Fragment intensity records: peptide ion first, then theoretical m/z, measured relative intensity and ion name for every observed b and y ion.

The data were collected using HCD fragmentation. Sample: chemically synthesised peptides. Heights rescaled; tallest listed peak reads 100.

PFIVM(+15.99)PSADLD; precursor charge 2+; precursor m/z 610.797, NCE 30
  (134.04 37) = y1
  (245.13 28) = b2
  (247.13 40) = y2
  (358.21 41) = b3
  (457.28 31) = b4
  (604.32 98) = b5
  (617.28 36) = y6
  (859.44 7) = b8
  (974.47 100) = b9

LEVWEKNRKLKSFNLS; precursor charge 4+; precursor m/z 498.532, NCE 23
  (106.05 31) = y1
  (219.13 5) = y2
  (243.13 20) = b2
  (342.20 2) = b3
  (445.60 1) = y11³⁺
  (528.29 1) = b8²⁺
  (550.64 4) = y13³⁺
  (553.65 1) = b13³⁺
  (583.67 45) = y14³⁺
  (591.67 53) = b14³⁺
  (592.33 19) = b9²⁺
  (603.85 1) = y10²⁺
  (626.68 37) = y15³⁺
  (629.36 100) = b15³⁺
  (648.87 1) = b10²⁺
  (732.42 1) = y12²⁺
  (825.46 1) = y13²⁺
  (829.97 1) = b13²⁺
  (886.99 3) = b14²⁺

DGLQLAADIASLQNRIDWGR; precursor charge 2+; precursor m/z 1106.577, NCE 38
  (173.06 2) = b2
  (175.12 18) = y1
  (232.14 5) = y2
  (286.14 20) = b3
  (414.20 14) = b4
  (418.22 100) = y3
  (527.28 6) = b5
  (533.25 6) = y4
  (598.32 4) = b6
  (622.83 2) = y10²⁺
  (646.33 4) = y5
  (658.35 3) = y11²⁺
  (669.36 2) = b7
  (714.89 38) = y12²⁺
  (772.40 2) = y13²⁺
  (784.38 3) = b8
  (802.43 1) = y6
  (807.92 1) = y14²⁺
  (843.44 1) = y15²⁺
  (897.47 1) = b9
  (899.98 2) = y16²⁺
  (916.47 1) = y7
  (964.01 1) = y17²⁺
  (968.50 1) = b10
  (1020.55 1) = y18²⁺
  (1044.53 1) = y8
  (1049.06 16) = y19²⁺
  (1157.62 1) = y9
  (1244.65 1) = y10
  (1315.69 1) = y11
  (1428.77 1) = y12
  (1543.80 1) = y13
  (1679.91 2) = b16
  (1794.93 3) = b17

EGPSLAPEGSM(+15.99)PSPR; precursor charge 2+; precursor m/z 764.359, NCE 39
  (175.12 8) = y1
  (187.07 13) = b2
  (272.17 25) = y2
  (284.12 15) = b3
  (359.20 3) = y3
  (371.16 12) = b4
  (456.26 57) = y4
  (484.24 5) = b5
  (487.22 16) = y9²⁺
  (522.74 1) = y10²⁺
  (555.28 4) = b6
  (603.29 5) = y5
  (690.32 2) = y6
  (747.35 24) = y7
  (876.39 12) = y8
  (973.44 100) = y9
  (1044.48 32) = y10
  (1157.56 4) = y11
  (1244.59 2) = y12

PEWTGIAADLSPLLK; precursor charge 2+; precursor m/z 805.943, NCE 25
  (147.11 28) = y1
  (227.10 88) = b2
  (260.20 13) = y2
  (413.18 53) = b3
  (470.33 44) = y4
  (514.23 40) = b4
  (557.37 22) = y5
  (571.25 25) = b5
  (670.45 20) = y6
  (684.34 54) = b6
  (692.90 35) = y13²⁺
  (755.37 37) = b7
  (785.48 24) = y7
  (826.41 35) = b8
  (856.51 48) = y8
  (927.55 100) = y9
  (941.44 13) = b9
  (1040.64 18) = y10
  (1054.52 9) = b10
  (1097.66 58) = y11
  (1141.55 16) = b11
  (1198.70 39) = y12
  (1384.78 27) = y13

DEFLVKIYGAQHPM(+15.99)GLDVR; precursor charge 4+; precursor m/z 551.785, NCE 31
  (175.12 7) = y1
  (245.08 44) = b2
  (274.19 100) = y2
  (366.70 1) = b6²⁺
  (389.21 1) = y3
  (392.15 12) = b3
  (402.21 11) = y7²⁺
  (453.89 1) = y12³⁺
  (470.74 4) = y8²⁺
  (505.23 7) = b4
  (534.28 14) = y14³⁺
  (534.77 1) = y9²⁺
  (559.32 3) = y5
  (567.30 11) = y15³⁺
  (570.28 4) = y10²⁺
  (598.80 23) = y11²⁺
  (604.30 4) = b5
  (605.00 4) = y16³⁺
  (654.02 21) = y17³⁺
  (680.33 35) = y12²⁺
  (706.36 1) = y6
  (732.39 1) = b6
  (736.87 27) = y13²⁺
  (800.92 13) = y14²⁺
  (803.41 21) = y7
  (845.48 4) = b7
  (850.45 5) = y15²⁺
  (940.47 3) = y8

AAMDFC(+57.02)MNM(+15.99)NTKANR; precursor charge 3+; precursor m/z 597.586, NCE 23
  (143.08 15) = b2
  (175.12 2) = y1
  (274.12 5) = b3
  (360.20 2) = y3
  (389.15 13) = b4
  (425.71 2) = y7²⁺
  (482.74 12) = y8²⁺
  (536.22 2) = b5
  (548.26 20) = y9²⁺
  (628.27 50) = y10²⁺
  (701.80 61) = y11²⁺
  (759.32 100) = y12²⁺
  (824.84 67) = y13²⁺
  (860.36 2) = y14²⁺
  (1095.50 2) = y9